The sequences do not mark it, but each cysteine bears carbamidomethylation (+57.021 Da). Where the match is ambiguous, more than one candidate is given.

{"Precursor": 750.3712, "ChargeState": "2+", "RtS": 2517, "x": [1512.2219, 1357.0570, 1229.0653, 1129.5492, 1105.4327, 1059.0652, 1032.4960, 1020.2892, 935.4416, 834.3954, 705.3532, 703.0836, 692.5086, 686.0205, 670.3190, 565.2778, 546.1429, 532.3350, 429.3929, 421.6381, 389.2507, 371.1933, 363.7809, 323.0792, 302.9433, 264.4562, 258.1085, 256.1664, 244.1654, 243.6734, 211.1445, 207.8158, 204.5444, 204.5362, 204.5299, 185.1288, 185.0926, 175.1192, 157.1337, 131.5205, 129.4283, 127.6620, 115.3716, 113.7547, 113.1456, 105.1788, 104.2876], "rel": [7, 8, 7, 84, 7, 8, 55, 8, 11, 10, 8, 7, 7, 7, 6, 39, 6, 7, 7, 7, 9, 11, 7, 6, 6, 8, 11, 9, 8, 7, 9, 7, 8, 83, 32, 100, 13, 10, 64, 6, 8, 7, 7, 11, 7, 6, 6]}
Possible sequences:
1. LAADPPTENSDITR, 99%
Formula: C62H102N18O25 | Monoisotopic mass: 1498.7264 Da | Precursor mass error: +1.0 ppm | Intensity explained: 55% | Backbone bonds with an ion: 9 of 13 | Precursor neutral mass: 1498.728 Da | Termini: one end was not made by the enzyme | Residues whose order the peaks leave open: L1-A2, N9-D11, I12-T13
Fragment ions: a2+ = 157.1337 | y1+ = 175.1192 | b2+ = 185.1288 | b3+ = 256.1664 | internal-AAD = 258.1085 | b4+ = 371.1933 | y3+ = 389.2507 | y10++ = 565.2778 | y6+ = 705.3532 | y7+ = 834.3954 | y8+ = 935.4416 | y9+ = 1032.4960 | y10+ = 1129.5492

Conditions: Proteins were cut into peptides with trypsin. The instrument in this experiment was Q Exactive.